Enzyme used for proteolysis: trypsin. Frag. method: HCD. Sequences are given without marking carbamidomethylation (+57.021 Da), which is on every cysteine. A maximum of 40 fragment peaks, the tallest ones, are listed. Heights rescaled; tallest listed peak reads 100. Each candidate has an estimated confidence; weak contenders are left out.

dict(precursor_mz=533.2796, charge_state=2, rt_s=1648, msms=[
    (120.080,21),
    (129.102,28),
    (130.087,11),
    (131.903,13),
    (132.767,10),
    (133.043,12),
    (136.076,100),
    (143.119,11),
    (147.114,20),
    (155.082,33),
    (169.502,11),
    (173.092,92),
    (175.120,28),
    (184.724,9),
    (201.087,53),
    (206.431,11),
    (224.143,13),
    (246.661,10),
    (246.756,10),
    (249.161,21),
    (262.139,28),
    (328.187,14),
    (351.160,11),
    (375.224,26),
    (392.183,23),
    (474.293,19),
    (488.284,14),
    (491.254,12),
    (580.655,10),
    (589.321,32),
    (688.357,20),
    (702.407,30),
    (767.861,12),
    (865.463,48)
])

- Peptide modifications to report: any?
  No modification to report.

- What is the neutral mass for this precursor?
  From (m/z − 1.00728) × 2 we get 1064.545 Da.

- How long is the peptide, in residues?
  9 amino acid residues.

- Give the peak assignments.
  {"y1": 147.114, "y2": 262.139, "y3": 375.224, "y4": 474.293, "y5": 589.321, "y6": 702.407, "y7": 865.463, "b2": 201.087, "y1-H2O": 129.102, "y1-NH3": 130.087, "a2": 173.092, "internal-LDV": 328.187, "internal-YLD": 392.183, "internal-YLDV": 491.254, "Y immonium": 136.076}

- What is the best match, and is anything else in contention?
  AEYLDVIDK
Confidence: 99%

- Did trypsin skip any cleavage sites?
  No, none.

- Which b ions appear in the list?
  b2.